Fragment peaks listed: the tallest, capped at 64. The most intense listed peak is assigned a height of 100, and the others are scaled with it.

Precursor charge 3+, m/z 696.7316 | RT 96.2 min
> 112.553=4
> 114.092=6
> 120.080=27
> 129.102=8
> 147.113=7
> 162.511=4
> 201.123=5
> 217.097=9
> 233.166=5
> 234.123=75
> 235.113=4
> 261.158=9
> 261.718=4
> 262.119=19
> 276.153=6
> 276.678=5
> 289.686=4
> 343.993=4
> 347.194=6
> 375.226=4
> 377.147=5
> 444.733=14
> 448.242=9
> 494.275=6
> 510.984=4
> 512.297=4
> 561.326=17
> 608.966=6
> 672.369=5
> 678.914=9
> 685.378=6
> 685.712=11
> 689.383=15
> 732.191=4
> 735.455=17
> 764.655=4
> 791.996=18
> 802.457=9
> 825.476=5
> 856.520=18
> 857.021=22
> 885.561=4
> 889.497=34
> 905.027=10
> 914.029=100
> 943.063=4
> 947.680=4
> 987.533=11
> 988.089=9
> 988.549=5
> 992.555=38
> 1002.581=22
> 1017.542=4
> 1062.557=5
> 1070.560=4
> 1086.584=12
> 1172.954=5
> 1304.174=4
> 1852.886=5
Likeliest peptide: NFDEILRVVISLQLTAEK
Confidence in the match: confident, 99%
Close rivals: none
Modified residues: none
Chemical formula: C94H158N24O29
Theoretical neutral mass: 2087.1627 Da
Protein: Peroxiredoxin-6 (PRDX6, P30041)
Taxon: Homo sapiens
Assigned peaks: 147.113 -> y(1)+; 276.153 -> y(2)+; 347.194 -> y(3)+; 448.242 -> y(4)+; 561.326 -> y(5)+; 689.383 -> y(6)+; 802.457 -> y(7)+; 889.497 -> y(8)+; 1002.581 -> y(9)+; 678.914 -> y(12)++; 735.455 -> y(13)++; 791.996 -> y(14)++; 856.520 -> y(15)++; 914.029 -> y(16)++; 262.119 -> b(2)+; 377.147 -> b(3)+; 444.733 -> b(7)++; 987.533 -> b(8)+; 494.275 -> b(8)++; 1086.584 -> b(9)+; 129.102 -> y(1)-H2O+; 905.027 -> y(16)-H2O++; 234.123 -> a(2)+; 201.123 -> int(IS); 120.080 -> immonium F; 857.021 -> y(15)++ 13C

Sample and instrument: The sample originates from Homo sapiens. The enzyme used for digestion was trypsin. Fragmented using HCD.